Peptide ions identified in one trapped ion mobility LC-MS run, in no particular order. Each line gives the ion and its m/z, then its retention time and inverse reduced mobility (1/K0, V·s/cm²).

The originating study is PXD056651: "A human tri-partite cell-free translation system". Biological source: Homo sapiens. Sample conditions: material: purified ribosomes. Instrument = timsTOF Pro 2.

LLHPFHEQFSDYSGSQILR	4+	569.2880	67.4	0.892
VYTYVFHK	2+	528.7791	38.8	0.879
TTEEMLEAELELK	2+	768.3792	79.9	1.015
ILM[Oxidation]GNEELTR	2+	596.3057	35.9	0.894
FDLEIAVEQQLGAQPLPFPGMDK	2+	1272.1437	104.7	1.310
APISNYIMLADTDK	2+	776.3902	77.5	1.048
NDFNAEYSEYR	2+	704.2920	41.7	0.957
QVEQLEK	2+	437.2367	14.7	0.790
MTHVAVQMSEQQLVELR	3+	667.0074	68.4	0.907
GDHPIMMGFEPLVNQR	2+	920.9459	77.8	1.115
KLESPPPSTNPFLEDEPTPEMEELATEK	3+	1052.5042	83.3	1.058
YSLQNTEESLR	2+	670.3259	45.3	0.966
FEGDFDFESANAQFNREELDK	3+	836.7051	74.5	0.953
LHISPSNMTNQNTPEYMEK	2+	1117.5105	52.1	1.181
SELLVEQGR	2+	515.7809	35.7	0.845
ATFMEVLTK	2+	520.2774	70.7	0.815
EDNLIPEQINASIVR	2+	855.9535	81.9	1.061
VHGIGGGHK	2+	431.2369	5.6	0.766
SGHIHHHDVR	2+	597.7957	1.4	0.892
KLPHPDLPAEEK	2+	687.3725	32.8	0.962
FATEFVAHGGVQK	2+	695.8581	41.2	1.006
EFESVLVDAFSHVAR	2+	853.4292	97.4	1.175
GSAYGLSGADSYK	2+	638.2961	36.7	0.933
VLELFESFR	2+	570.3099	80.4	0.910
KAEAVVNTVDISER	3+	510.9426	39.9	0.779
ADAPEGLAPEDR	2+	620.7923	33.3	0.912
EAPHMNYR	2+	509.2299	15.3	0.827
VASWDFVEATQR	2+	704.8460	70.3	0.967
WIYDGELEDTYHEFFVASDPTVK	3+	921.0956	103.5	0.995
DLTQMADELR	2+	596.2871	71.5	0.888
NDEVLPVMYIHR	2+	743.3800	70.9	1.014
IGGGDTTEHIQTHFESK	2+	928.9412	31.4	1.098
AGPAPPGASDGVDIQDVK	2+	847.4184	54.2	1.052
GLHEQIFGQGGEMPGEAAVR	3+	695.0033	62.3	0.871
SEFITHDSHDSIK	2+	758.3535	22.4	1.015
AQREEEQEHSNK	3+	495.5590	1.1	0.774
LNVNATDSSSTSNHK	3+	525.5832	14.3	0.827
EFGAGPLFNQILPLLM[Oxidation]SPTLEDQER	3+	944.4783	105.3	0.992
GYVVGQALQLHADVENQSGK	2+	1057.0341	62.0	1.226
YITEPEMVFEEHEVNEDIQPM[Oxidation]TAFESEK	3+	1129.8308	84.6	1.092
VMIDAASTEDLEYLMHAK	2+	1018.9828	88.4	1.289
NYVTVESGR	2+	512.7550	24.2	0.820
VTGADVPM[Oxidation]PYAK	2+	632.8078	41.4	0.916
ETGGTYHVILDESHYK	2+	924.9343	44.3	1.125
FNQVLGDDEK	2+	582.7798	33.8	0.900
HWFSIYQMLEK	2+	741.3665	88.9	1.017
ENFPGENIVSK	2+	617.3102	53.8	0.890
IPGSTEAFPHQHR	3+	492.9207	23.0	0.813
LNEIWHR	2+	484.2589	33.4	0.816
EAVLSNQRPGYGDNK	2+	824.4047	23.6	1.049
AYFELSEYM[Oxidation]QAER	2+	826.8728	67.0	1.044